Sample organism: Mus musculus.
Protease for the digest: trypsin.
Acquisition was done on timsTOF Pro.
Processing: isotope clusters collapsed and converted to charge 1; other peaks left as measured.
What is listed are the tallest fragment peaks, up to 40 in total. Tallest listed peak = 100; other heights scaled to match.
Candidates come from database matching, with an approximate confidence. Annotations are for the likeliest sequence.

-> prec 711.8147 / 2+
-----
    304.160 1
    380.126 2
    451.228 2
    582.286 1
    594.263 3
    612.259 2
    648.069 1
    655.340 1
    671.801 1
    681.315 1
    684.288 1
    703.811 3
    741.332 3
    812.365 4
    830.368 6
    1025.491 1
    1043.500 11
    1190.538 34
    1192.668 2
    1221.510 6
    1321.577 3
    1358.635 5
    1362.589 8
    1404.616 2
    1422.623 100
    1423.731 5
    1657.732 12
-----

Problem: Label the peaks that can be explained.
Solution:
| m/z | ion |
|---|---|
| 304.160 | y2 +ER |
| 451.228 | y3 +F |
| 1043.500 | y7 |
| 1190.538 | y8 +M(ox) |
| 1321.577 | y9 +M |
| 380.126 | b3 +TMM(ox) |
| 594.263 | b4 +K(hib) |
| 741.332 | b5 +F |
| 812.365 | b6 +A |
| 1025.491 | y7-H2O |
| 1422.623 | prec |

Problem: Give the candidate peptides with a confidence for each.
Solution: TMM(ox)K(hib)FAC(cam)FER
Match probability: 0.90